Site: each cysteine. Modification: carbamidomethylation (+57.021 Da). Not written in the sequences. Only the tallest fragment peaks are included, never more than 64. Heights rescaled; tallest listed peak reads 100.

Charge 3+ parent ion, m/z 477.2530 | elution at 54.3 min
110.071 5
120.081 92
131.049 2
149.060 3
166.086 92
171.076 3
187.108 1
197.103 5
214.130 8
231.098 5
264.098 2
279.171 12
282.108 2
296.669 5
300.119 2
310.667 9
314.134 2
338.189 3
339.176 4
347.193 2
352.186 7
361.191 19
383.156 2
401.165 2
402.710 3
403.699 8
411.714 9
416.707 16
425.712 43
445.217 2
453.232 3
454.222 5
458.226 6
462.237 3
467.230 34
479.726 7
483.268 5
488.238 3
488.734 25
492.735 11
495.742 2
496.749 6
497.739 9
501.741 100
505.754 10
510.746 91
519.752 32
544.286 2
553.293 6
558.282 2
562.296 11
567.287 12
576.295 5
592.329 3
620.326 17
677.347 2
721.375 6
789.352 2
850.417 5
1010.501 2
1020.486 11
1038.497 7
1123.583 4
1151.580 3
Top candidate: GRPATHTETSILF (prob. 99%)
Chemical formula: C63H100N18O20
Calculated monoisotopic mass: 1428.7361 Da
Bonds covered: 8 of 12
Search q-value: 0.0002
Neutral mass: 1428.737 Da
Peptide ends: one end was not made by the enzyme
Residues whose order the peaks leave open: G1-R2, P3-T5, T9-S10
Interpreted peaks: immonium H 110.07, immonium F 120.08, y1 166.09, b2-NH3 197.10, b2 214.13, internal TE 231.10, y2 279.17, b6++ 310.67, b7-H2O++ 352.19, b7++ 361.19, b8-H2O++ 416.71, b8++ 425.71, b9-H2O++ 467.23, b5 483.27, b10-H2O++ 510.75, b10++ 519.75, b11-H2O++ 567.29, b11++ 576.30, a6 592.33, b6 620.33, b7 721.38, b8 850.42, a10 1010.50, b10-H2O 1020.49, b10 1038.50, a11 1123.58, b11 1151.58

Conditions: Proteolytic enzyme: trypsin. Fragment spectra were generated by HCD and measured on Orbitrap Exploris 480.